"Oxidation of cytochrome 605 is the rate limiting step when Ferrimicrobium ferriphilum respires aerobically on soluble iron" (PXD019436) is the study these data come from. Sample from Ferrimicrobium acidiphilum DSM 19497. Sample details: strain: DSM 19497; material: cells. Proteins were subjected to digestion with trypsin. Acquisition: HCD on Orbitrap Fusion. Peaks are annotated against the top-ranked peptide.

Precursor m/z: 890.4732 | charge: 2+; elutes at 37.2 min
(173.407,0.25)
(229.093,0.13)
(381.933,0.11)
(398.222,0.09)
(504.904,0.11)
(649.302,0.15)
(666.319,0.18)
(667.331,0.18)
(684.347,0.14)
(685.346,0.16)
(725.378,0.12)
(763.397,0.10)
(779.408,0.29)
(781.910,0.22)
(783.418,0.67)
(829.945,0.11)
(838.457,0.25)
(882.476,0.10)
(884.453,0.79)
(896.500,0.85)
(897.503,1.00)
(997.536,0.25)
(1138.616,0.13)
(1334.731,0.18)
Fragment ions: internal NN (229.093); b3 (398.222); b6-NH3 (667.331); b6 (684.347); b7 (783.418); y9 (884.453); b8 (896.500); y10 (997.536)
Proposed peptides:
#1 IHFNTAVLPSGPVNNIS	very likely
Theoretical neutral mass: 1778.9315 Da
Mass error: +0.2 ppm
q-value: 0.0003
Measured neutral mass: 1778.932 Da